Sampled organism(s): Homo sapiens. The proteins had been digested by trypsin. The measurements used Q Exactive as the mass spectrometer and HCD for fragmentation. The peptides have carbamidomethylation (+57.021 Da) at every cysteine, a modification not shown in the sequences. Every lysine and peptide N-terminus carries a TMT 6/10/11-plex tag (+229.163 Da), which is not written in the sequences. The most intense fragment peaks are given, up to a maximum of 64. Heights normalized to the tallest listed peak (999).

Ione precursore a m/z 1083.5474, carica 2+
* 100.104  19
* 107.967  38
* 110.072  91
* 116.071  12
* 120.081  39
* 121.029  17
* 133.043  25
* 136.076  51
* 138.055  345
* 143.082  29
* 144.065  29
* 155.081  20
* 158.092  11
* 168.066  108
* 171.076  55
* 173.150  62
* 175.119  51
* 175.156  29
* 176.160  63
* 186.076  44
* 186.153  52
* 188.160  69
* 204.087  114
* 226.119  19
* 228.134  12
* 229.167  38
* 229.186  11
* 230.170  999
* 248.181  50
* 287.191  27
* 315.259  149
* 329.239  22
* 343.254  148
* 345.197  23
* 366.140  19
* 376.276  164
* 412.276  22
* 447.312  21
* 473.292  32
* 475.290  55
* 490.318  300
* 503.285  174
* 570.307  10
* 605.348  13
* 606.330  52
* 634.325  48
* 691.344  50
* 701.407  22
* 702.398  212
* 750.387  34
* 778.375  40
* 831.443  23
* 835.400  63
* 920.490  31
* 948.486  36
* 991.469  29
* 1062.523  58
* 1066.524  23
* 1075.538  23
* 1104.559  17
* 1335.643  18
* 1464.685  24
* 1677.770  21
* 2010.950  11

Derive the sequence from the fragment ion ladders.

For precursor m/z 1083.5474 and charge 2+: neutral mass 2165.080 Da.

With water plus a proton (19.018) as the starting point, the y ladder from the C-terminus reads:
y1 376.276: +357.258 = K(+229.16)
y2 490.318: +114.042 = N
y3 605.348: +115.030 = maybe D
y4 702.398: +97.050 = P
y5 831.443: +129.045 = E
y6 991.469: +160.026 = C(+57.02)
y7 1104.559: +113.090 = L/I
Subtract the last y ion from the whole peptide (MH+): 1061.53 = unidentified residues

b ions, from the N-terminus, starting at a proton (1.007):
b1 343.254: +342.247 = L/I with the terminal +229.16
b2 503.285: +160.031 = C(+57.02)
b3 634.325: +131.040 = M
b4 691.344: +57.019 = G
b5 778.375: +87.031 = S
b6 835.400: +57.025 = G
b7 948.486: +113.086 = L/I
b8 1062.523: +114.037 = N
b10 1335.643: +273.120 = a gap that fits C(+57.02) + L/I, or S + W (order open)
b11 1464.685: +129.042 = E

Putting the steps together: LCMGSGLNLCEP(115.030 Da)NK. This is not a full sequence. Mass does not tell L from I, so L stands for either.

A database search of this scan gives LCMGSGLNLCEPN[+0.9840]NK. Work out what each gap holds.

N[+0.9840] weighs 115.027, for the gap of 115.030.
Its calculated mass is 2165.068 Da, and the precursor gives 2165.080.

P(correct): 90%
Peak assignments: 133.043 imm C(cam), 230.170 whole tag, 315.259 a1, 343.254 b1, 376.276 y1, 473.292 y2-NH3, 475.290 a2, 490.318 y2, 503.285 b2, 605.348 y3, 606.330 a3, 634.325 b3, 691.344 b4, 702.398 y4, 750.387 a5, 778.375 b5, 831.443 y5, 835.400 b6, 920.490 a7, 948.486 b7, 991.469 y6, 1062.523 b8, 1104.559 y7, 1335.643 b10, 1464.685 b11